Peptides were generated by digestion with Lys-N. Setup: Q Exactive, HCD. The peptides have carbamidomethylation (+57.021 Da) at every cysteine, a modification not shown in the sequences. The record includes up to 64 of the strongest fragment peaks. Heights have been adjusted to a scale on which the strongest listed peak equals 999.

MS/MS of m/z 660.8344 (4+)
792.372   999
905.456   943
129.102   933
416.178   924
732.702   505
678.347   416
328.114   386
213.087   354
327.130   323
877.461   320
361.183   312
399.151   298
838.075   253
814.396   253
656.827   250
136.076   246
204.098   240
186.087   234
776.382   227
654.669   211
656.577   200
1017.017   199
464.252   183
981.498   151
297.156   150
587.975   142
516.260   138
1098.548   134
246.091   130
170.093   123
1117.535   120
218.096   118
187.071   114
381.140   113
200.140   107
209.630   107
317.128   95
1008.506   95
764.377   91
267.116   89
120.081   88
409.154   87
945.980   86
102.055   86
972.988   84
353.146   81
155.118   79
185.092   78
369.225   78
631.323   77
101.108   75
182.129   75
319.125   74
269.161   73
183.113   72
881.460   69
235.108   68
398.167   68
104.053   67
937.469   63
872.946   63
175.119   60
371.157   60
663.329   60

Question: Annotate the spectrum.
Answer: 101.108 [a1] | 102.055 [imm E] | 104.053 [imm M] | 136.076 [imm Y] | 175.119 [y1] | 182.129 [b2-H2O] | 183.113 [b2-NH3] | 200.140 [b2] | 209.630 [y3²⁺] | 297.156 [b3-NH3] | 317.128 [int ANM] | 361.183 [y6²⁺] | 409.154 [int NMY] | 464.252 [y12³⁺] | 587.975 [y15³⁺] | 654.669 [y17³⁺] | 656.577 [precursor-NH3⁴⁺] | 656.827 [precursor-NH3⁴⁺+i] | 678.347 [y18³⁺] | 732.702 [y19³⁺] | 776.382 [y20³⁺] | 814.396 [y21³⁺] | 838.075 [y22³⁺] | 872.946 [y15-NH3²⁺] | 881.460 [y15²⁺] | 937.469 [y16-NH3²⁺] | 945.980 [y16²⁺] | 972.988 [y17-NH3²⁺] | 981.498 [y17²⁺] | 1008.506 [y18-NH3²⁺] | 1017.017 [y18²⁺] | 1098.548 [y19²⁺]

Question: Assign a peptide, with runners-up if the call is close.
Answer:
1. KANMYAAELEELRASLESSERSR | firm, 99%

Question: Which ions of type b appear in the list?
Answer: b2.